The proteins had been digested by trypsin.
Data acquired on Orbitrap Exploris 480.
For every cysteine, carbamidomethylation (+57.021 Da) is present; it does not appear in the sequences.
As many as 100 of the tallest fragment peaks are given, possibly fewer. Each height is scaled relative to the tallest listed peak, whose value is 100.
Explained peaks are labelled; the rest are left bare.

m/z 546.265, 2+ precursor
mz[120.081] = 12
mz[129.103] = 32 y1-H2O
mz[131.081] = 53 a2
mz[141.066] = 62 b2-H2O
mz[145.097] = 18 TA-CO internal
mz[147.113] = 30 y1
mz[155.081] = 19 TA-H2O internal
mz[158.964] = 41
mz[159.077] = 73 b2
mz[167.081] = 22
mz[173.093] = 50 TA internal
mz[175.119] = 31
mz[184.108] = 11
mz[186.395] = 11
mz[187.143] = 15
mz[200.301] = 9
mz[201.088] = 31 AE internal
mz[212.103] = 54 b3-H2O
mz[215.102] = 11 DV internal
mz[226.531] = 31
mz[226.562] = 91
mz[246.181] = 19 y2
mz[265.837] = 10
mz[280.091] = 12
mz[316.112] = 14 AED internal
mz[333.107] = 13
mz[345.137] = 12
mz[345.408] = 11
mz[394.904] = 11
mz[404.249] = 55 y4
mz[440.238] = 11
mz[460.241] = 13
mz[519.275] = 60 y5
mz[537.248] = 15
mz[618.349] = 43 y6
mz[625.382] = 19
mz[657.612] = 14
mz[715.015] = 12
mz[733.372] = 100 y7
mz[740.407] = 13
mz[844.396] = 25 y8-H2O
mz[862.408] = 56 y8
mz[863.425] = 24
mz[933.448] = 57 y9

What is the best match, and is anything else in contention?
GTAEDVDSAVK
Match probability: 99%